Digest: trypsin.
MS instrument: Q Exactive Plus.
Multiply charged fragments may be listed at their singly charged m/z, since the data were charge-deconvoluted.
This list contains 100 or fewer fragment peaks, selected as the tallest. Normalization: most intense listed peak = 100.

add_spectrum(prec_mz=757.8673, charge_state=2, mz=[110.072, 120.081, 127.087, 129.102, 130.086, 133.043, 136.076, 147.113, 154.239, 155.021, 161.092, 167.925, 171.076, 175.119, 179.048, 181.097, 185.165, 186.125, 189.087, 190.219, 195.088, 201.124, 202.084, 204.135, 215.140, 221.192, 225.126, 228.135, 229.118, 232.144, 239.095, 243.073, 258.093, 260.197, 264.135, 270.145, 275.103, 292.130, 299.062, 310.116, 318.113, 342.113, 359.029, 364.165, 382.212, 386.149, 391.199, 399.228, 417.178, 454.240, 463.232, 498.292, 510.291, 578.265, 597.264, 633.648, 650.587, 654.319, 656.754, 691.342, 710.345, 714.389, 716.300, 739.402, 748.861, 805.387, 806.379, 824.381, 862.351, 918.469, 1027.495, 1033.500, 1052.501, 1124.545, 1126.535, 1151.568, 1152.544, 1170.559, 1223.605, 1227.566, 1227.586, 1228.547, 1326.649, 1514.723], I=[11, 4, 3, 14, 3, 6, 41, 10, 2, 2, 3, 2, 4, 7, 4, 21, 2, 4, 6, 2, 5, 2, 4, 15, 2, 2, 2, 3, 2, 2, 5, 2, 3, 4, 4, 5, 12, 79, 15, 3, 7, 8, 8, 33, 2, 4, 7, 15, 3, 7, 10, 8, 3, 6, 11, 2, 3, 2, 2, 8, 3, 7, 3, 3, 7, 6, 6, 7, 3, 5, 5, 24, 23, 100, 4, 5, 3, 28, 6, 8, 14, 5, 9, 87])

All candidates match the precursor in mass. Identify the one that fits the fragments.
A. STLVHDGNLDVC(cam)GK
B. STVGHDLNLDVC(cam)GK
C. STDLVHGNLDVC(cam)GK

B = STVGHDLNLDVC(cam)GK.

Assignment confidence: confident
Assignments: y1 +K (147.113), y2 +G (204.135), y3 +C(cam) (364.165), y4 +V (463.232), y5 +D (578.265), y6 +L (691.342), y7 +N (805.387), y8 +L (918.469), y9 +D (1033.500), y10 +H (1170.559), y11 +G (1227.586), y12 +V (1326.649), b2 +ST (189.087), b6 (597.264), b7 +L (710.345), b8 +N (824.381), b10 +LD (1052.501), b11 +V (1151.568), y1-H2O (129.102), y1-NH3 (130.086), y2-H2O (186.125), y10-H2O (1152.544), b2-H2O (171.076), b3-H2O (270.145), b8-H2O (806.379), a2 (161.092), parent-H2O++ (748.861), parent (1514.723), internal GHD (310.116), immonium H (110.072), immonium C(cam) (133.043)